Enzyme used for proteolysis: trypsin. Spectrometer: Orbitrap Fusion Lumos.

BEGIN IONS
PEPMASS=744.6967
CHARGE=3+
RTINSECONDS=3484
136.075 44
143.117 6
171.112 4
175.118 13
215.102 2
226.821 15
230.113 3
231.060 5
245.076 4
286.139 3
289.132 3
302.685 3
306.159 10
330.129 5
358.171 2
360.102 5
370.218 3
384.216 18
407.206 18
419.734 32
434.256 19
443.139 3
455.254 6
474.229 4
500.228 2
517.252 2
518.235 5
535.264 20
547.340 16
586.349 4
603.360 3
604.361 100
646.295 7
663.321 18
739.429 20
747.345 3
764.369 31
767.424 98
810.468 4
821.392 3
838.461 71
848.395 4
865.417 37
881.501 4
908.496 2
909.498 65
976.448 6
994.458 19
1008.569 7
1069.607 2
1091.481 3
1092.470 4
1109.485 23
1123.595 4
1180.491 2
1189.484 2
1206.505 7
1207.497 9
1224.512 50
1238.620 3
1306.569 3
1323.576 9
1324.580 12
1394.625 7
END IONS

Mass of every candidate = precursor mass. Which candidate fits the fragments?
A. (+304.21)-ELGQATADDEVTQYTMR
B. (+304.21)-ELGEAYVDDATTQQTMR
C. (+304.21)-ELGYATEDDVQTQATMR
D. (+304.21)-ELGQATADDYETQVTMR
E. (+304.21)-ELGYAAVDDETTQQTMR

Option E.

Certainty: 0.99
Fragment matches: 136.08 imm. Y, 143.12 internal LG-28, 171.11 internal LG, 175.12 y1, 215.10 internal VD, 230.11 internal TQ, 231.06 internal DD, 245.08 internal DE, 286.14 internal AVD, 289.13 y2-17, 306.16 y2, 330.13 internal VDD, 358.17 internal TQQ, 360.10 internal DDE, 407.21 y3, 434.26 b1, 517.25 y4-18, 518.24 y4-17, 535.26 y4, 547.34 b2, 586.35 b3-18, 604.36 b3, 646.30 y5-17, 663.32 y5, 739.43 a4, 747.35 y6-17, 764.37 y6, 767.42 b4, 810.47 a5, 838.46 b5, 848.40 y7-17, 865.42 y7, 881.50 a6, 909.50 b6, 976.45 y8-18, 994.46 y8, 1008.57 b7, 1091.48 y9-18, 1109.49 y9, 1123.60 b8, 1206.51 y10-18, 1207.50 y10-17, 1224.51 y10, 1238.62 b9, 1323.58 y11, 1324.58 y11 13C, 1394.63 y12